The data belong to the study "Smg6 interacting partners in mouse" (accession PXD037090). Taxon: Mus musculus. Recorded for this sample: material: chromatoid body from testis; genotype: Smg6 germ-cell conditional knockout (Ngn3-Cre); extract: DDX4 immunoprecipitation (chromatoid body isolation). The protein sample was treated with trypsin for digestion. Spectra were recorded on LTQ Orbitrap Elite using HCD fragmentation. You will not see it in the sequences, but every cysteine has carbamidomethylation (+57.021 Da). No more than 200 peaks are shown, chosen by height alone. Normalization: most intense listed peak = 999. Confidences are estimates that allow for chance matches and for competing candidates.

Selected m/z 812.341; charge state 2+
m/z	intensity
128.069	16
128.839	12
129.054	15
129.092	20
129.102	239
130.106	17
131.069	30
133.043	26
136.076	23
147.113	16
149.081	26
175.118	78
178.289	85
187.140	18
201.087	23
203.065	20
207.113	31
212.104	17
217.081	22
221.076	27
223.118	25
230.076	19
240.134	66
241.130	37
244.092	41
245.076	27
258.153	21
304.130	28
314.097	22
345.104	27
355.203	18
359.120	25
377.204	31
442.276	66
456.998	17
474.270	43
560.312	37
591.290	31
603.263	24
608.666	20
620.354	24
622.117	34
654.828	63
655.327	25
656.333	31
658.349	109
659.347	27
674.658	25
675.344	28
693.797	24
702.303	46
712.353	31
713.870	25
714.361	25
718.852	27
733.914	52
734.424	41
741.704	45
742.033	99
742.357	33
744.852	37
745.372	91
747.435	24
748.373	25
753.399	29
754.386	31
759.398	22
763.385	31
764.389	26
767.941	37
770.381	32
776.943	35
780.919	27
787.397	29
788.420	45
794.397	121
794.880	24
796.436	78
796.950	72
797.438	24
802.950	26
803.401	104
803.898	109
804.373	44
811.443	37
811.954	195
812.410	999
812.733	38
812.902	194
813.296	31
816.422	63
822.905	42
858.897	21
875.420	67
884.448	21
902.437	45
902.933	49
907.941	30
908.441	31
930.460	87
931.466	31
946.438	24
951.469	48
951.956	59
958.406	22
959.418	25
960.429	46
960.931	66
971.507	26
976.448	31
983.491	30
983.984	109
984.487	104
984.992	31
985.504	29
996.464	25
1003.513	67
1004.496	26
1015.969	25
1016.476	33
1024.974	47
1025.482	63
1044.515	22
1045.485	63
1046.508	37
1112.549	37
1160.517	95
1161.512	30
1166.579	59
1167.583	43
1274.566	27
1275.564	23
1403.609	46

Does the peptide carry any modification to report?
Modifications to report: none.

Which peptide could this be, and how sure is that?
TRLASESANDDNEDS
Est. probability: 99%

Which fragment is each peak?
221.076 y2+, 258.153 b2+, 442.276 b4+, 658.349 b6+, 745.372 b7+, 816.422 b8+, 930.460 b9+, 1045.485 b10+, 1160.517 b11+, 1274.566 b12+, 1403.609 b13+, 702.303 b13++, 203.065 y2-H2O+, 241.130 b2-NH3+, 693.797 b13-NH3++, 788.420 a8+, 659.347 b6+ M+1, 931.466 b9+ M+1, 1161.512 b11+ M+1, 1275.564 b12+ M+1

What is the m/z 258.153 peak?
The signal at m/z 258.153 corresponds to b2+, namely the first 2 residues (TR), charge 1+.

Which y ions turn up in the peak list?
y2.

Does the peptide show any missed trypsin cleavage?
Uncut after R2; total 1.

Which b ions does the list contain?
b2, b4, b6, b7, b8, b9, b10, b11, b12 and b13.